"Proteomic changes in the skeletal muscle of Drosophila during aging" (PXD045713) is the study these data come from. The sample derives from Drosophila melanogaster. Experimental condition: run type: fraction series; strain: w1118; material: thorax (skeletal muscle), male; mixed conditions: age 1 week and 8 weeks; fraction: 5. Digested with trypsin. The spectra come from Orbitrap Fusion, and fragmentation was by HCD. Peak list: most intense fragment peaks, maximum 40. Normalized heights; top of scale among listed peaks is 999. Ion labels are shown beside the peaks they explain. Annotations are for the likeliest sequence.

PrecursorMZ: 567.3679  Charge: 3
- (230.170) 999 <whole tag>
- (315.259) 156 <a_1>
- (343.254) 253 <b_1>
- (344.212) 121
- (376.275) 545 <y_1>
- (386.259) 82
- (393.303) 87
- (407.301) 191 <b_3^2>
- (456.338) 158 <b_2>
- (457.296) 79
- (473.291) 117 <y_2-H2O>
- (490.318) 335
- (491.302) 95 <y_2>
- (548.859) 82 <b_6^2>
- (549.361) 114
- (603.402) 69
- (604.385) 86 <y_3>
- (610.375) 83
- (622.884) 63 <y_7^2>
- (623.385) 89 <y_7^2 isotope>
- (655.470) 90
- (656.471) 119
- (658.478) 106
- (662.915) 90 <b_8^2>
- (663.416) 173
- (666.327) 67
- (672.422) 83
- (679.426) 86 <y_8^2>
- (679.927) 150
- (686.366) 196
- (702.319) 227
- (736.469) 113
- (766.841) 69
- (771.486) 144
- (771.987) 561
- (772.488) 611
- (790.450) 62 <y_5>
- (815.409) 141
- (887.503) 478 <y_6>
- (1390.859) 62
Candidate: (+229.16)-ILK(+229.16)PGEIDK(+229.16), probability 99%
Modified residues: a TMT 6/10/11-plex tag on the N-terminus, a TMT 6/10/11-plex tag on K3 and a TMT 6/10/11-plex tag on K9 | Monoisotopic mass: 1699.0852 Da | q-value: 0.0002 | Neutral mass: 1699.082 Da